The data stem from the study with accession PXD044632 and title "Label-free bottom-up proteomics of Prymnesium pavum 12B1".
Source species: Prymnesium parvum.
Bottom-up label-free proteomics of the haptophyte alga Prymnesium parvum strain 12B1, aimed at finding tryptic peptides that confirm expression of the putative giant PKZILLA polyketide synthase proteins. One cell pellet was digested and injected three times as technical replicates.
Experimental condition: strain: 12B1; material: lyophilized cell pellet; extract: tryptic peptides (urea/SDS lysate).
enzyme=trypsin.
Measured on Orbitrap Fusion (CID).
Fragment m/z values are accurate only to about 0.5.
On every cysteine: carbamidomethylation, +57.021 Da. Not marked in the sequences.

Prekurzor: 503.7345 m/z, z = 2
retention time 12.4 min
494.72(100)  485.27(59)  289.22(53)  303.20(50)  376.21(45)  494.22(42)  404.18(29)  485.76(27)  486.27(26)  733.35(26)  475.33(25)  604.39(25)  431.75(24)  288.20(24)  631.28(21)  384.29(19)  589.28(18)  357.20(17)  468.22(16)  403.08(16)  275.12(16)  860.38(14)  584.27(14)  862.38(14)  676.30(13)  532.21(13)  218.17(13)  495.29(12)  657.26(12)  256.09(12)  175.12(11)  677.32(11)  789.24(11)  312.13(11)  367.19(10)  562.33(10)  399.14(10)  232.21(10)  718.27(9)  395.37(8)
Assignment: GSEEEVSAAK
Probability correct: 99%
Mods: none
Chemical formula: C40H67N11O19
Monoisotopic mass: 1005.4615 Da
Mass error: -7.0 ppm
Bond coverage: 8 of 9
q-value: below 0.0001
Source protein: ABC1 atypical kinase-like domain-containing protein (AB1Y20_015845, A0AB34JZP6)
Organism: Prymnesium parvum
Measured neutral mass: 1005.454 Da
Order not fixed by the main ion series: G1-S2
Annotation:
218.17,y2
256.09,b3-H2O
289.22,y3
367.19,y7++
376.21,y4
395.37,b8++
403.08,b4
431.75,y8++
475.33,y5
494.72,parent-H2O++
532.21,b5
604.39,y6
631.28,b6
718.27,b7
733.35,y7
789.24,b8
860.38,b9
862.38,y8